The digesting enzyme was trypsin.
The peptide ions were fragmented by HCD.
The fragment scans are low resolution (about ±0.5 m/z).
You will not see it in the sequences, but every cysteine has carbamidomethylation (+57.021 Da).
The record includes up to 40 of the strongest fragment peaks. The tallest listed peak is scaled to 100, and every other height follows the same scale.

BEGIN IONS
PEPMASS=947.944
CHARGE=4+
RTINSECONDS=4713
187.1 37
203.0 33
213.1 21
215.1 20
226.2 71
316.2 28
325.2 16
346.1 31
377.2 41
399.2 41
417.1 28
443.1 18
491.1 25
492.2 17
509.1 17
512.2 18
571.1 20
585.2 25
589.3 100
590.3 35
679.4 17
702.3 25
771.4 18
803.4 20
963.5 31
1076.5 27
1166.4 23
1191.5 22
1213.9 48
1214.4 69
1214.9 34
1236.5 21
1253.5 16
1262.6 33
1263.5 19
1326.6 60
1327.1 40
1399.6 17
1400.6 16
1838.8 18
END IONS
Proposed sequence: SDLTLDETYVPKPFDGESFTFHADICTLPDTEK
Estimated confidence: high, 99%
Molecular formula: C169H250N38O59S; Calculated mass: 3787.7451 Da; Explained intensity: 57%; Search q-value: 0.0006; Observed mass: 3787.747 Da
Peak annotations: {"b2": 203.0, "b3": 316.2, "y3": 377.2, "b4-18": 399.2, "b4": 417.1, "y4": 492.2, "b5-18": 512.2, "y5": 589.3, "y5 M+1": 590.3, "y6": 702.3, "y20-18^3+": 771.4, "y7": 803.4, "y8": 963.5, "y9": 1076.5, "y10": 1191.5, "y21^2+": 1214.4, "y11": 1262.6, "y11 M+1": 1263.5, "y23^2+": 1326.6, "y12": 1399.6, "y12 M+1": 1400.6}